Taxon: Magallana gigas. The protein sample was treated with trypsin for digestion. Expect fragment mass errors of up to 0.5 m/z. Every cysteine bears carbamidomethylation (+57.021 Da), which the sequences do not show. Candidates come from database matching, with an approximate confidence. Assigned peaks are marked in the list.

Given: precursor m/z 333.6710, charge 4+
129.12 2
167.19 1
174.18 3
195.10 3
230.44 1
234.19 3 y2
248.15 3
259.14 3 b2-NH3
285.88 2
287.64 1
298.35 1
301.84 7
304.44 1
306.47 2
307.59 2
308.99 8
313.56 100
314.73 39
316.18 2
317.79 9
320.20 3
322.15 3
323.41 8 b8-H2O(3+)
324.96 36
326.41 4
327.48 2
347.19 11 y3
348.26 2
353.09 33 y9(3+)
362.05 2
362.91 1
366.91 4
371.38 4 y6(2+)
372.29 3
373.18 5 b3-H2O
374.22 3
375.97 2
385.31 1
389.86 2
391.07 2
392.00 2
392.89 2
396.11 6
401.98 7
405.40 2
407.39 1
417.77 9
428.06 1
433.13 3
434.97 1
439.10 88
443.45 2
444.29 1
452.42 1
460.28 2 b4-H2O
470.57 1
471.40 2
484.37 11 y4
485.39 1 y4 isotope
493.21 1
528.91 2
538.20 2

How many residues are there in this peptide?
It has 11 residues.

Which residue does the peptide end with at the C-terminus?
Lysine, i.e. K.

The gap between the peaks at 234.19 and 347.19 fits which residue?
The difference is 113.00, which corresponds to leucine or isoleucine (L/I), residue mass 113.08.

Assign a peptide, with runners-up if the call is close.
QM(+15.99)DSLKEHLSK 90% or VQSPESSDLLEK 5%